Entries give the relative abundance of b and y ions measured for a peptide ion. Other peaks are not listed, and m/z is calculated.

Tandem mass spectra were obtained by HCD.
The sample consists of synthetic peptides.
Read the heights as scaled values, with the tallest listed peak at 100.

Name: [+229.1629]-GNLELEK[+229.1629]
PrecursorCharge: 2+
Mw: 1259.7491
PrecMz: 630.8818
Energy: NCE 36
│ m/z │ Rel. Int. │ Annotation │
│ 974.572 │ 21 │ y6+ │
│ 885.488 │ 58 │ b6+ │
│ 860.529 │ 25 │ y5+ │
│ 756.445 │ 49 │ b5+ │
│ 747.445 │ 47 │ y4+ │
│ 643.361 │ 100 │ b4+ │
│ 618.402 │ 71 │ y3+ │
│ 514.319 │ 37 │ b3+ │
│ 505.318 │ 36 │ y2+ │
│ 401.235 │ 47 │ b2+ │
│ 376.276 │ 83 │ y1+ │
│ 287.192 │ 26 │ b1+ │

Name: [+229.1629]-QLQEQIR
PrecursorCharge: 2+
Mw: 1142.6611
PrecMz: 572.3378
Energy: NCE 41
│ m/z │ Rel. Int. │ Annotation │
│ 856.473 │ 39 │ b5+ │
│ 786.447 │ 37 │ y6+ │
│ 728.414 │ 64 │ b4+ │
│ 673.363 │ 21 │ y5+ │
│ 599.371 │ 61 │ b3+ │
│ 545.304 │ 10 │ y4+ │
│ 471.313 │ 65 │ b2+ │
│ 416.262 │ 34 │ y3+ │
│ 358.229 │ 72 │ b1+ │
│ 288.203 │ 16 │ y2+ │
│ 175.119 │ 100 │ y1+ │

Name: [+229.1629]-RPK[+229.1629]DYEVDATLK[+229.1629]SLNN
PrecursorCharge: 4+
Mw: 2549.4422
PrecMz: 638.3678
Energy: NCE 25
│ m/z │ Rel. Int. │ Annotation │
│ 917.562 │ 4 │ y6+ │
│ 817.451 │ 13 │ b10++ │
│ 806.804 │ 19 │ b15+++ │
│ 804.478 │ 11 │ y5+ │
│ 768.789 │ 55 │ b14+++ │
│ 766.927 │ 9 │ b9++ │
│ 731.094 │ 47 │ b13+++ │
│ 702.084 │ 100 │ b12+++ │
│ 673.895 │ 2 │ b7++ │
│ 624.361 │ 2 │ b6++ │
│ 582.998 │ 23 │ b11+++ │
│ 545.303 │ 32 │ b10+++ │
│ 511.621 │ 15 │ b9+++ │
│ 487.942 │ 21 │ b8+++ │
│ 478.308 │ 4 │ b4++ │
│ 447.220 │ 9 │ y4+ │
│ 360.188 │ 2 │ y3+ │
│ 319.208 │ 13 │ b4+++ │
│ 247.104 │ 17 │ y2+ │
│ 133.061 │ 11 │ y1+ │

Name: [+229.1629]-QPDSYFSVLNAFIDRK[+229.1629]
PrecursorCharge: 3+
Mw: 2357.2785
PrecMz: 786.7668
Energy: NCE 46
│ m/z │ Rel. Int. │ Annotation │
│ 1538.889 │ 3 │ y11+ │
│ 1391.821 │ 9 │ y10+ │
│ 1205.720 │ 16 │ y8+ │
│ 1092.636 │ 9 │ y7+ │
│ 1054.504 │ 13 │ b7+ │
│ 978.593 │ 8 │ y6+ │
│ 967.472 │ 8 │ b6+ │
│ 907.556 │ 7 │ y5+ │
│ 820.404 │ 36 │ b5+ │
│ 760.488 │ 5 │ y4+ │
│ 696.414 │ 6 │ y10++ │
│ 657.341 │ 36 │ b4+ │
│ 647.404 │ 4 │ y3+ │
│ 603.364 │ 4 │ y8++ │
│ 570.308 │ 36 │ b3+ │
│ 532.377 │ 29 │ y2+ │
│ 376.276 │ 60 │ y1+ │
│ 358.229 │ 100 │ b1+ │
│ 266.692 │ 21 │ y2++ │
│ 120.081 │ 63 │ immonium F │

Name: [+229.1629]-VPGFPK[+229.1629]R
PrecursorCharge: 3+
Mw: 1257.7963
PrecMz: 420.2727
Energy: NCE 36
│ m/z │ Rel. Int. │ Annotation │
│ 930.572 │ 15 │ y6+ │
│ 833.519 │ 2 │ y5+ │
│ 630.381 │ 13 │ b4+ │
│ 629.430 │ 3 │ y3+ │
│ 542.850 │ 11 │ b6++ │
│ 483.313 │ 53 │ b3+ │
│ 465.790 │ 100 │ y6++ │
│ 426.291 │ 2 │ b2+ │
│ 417.263 │ 2 │ y5++ │
│ 388.753 │ 2 │ y4++ │
│ 329.239 │ 52 │ b1+ │
│ 315.218 │ 6 │ y3++ │
│ 175.119 │ 30 │ y1+ │

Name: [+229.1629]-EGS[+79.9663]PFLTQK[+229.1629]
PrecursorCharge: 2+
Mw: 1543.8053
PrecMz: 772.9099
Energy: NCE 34
│ m/z │ Rel. Int. │ Annotation │
│ 962.587 │ 100 │ y6+ │
│ 940.438 │ 4 │ b6+ │
│ 865.534 │ 8 │ y5+ │
│ 827.354 │ 4 │ b5+ │
│ 718.466 │ 26 │ y4+ │
│ 605.382 │ 52 │ y3+ │
│ 583.233 │ 3 │ b3+ │
│ 504.334 │ 35 │ y2+ │
│ 416.234 │ 26 │ b2+ │
│ 376.276 │ 67 │ y1+ │
│ 359.213 │ 41 │ b1+ │

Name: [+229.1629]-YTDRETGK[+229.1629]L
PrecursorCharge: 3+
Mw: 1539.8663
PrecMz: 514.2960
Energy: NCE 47
│ m/z │ Rel. Int. │ Annotation │
│ 1052.521 │ 10 │ b7+ │
│ 776.472 │ 24 │ y5+ │
│ 647.429 │ 39 │ y4+ │
│ 609.308 │ 100 │ b3+ │
│ 574.827 │ 7 │ y8++ │
│ 546.381 │ 63 │ y3+ │
│ 526.764 │ 4 │ b7++ │
│ 524.303 │ 6 │ y7++ │
│ 494.281 │ 33 │ b2+ │
│ 489.360 │ 21 │ y2+ │
│ 466.790 │ 24 │ y6++ │
│ 447.730 │ 3 │ b5++ │
│ 393.234 │ 64 │ b1+ │
│ 383.208 │ 15 │ b4++ │
│ 132.102 │ 6 │ y1+ │